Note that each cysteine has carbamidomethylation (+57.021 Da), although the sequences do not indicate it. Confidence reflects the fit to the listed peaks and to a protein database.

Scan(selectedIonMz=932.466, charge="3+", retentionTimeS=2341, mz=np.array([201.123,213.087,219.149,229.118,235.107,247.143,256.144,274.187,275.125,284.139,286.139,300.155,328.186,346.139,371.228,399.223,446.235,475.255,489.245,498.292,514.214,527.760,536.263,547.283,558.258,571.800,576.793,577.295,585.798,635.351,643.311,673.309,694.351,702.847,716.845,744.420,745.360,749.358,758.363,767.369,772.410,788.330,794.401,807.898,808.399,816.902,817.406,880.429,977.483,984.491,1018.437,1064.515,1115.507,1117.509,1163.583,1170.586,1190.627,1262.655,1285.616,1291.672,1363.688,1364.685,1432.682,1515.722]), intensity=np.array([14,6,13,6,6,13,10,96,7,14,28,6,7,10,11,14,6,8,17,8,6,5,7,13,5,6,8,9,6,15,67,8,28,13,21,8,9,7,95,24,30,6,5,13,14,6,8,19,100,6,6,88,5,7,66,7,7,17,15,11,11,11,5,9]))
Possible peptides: {"AVDIVHHPDSVDFTVVSPWFTGDVR": "near certain, 99%"}
Mods: none; Monoisotopic mass: 2794.3715 Da; Cleavages seen: 19 of 24; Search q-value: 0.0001; Taxon: Acetivibrio thermocellus
What each peak is:
274.19,y2
446.24,y4
547.28,y5
694.35,y6
880.43,y7
977.48,y8
489.25,y8 2+
1064.52,y9
1163.58,y10
1262.66,y11
1363.69,y12
286.14,b3
399.22,b4
498.29,b5
635.35,b6
772.41,b7
984.49,b9
536.26,b10 2+
1170.59,b11
585.80,b11 2+
1285.62,b12
643.31,b12 2+
1432.68,b13
716.85,b13 2+
767.37,b14 2+
816.90,b15 2+
576.79,b11-H2O 2+
1515.72,b14-H2O
758.36,b14-H2O 2+
807.90,b15-H2O 2+
371.23,a4
201.12,TV internal
213.09,PD internal
229.12,DI internal
256.14,PW-CO internal
275.13,HH internal
284.14,PW internal
328.19,VDI internal
514.21,PDSVD internal
577.30,b11-H2O 2+ isotope
808.40,b15-H2O 2+ isotope
817.41,b15 2+ isotope
1364.69,y12 isotope

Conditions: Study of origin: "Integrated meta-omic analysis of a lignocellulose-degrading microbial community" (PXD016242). Recorded for this sample: organism: SEM1b microbial consortium (Ruminiclostridium thermocellum, Coprothermobacter proteolyticus, Methanothermobacter thermautotrophicus and others); material: cells from culture; medium: spruce cellulose medium; time: 18 h. The protein sample was treated with trypsin for digestion. Instrument: Q Exactive (fragmentation by HCD).